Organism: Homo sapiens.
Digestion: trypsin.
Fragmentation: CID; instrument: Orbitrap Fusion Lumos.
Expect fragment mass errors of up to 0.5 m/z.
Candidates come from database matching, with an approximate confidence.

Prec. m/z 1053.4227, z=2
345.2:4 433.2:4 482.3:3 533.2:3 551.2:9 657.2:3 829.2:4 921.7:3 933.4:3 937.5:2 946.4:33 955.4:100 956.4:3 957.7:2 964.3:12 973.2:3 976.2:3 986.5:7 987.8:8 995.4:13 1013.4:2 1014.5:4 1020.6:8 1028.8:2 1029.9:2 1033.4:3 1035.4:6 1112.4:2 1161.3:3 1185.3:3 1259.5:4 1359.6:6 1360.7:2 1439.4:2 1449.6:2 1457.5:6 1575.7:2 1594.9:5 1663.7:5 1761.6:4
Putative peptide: (tmt)-DHS(ph)PTPS(ph)VFNSDEER - uncertain; alternatively (tmt)-DHS(ph)PTPSVFNS(ph)DEER - uncertain; alternatively (tmt)-DHS(ph)PT(ph)PSVFNSDEER - outside chance
Source protein: Pre-mRNA 3'-end-processing factor FIP1 (FIP1L1, Q6UN15) | Protein's organism: Homo sapiens
Ion assignments (first sequence):
345.2	b1
433.2	y3
482.3	b2
551.2	b3-H3PO4
829.2	b5-H2O
995.4	y8
1013.4	b7-H3PO4
1112.4	b8-H3PO4
1359.6	y12-H3PO4
1360.7	y12-H3PO4+i
1439.4	y12-H2O
1457.5	y12
1575.7	b12-H3PO4
1663.7	y14-H3PO4
1761.6	y14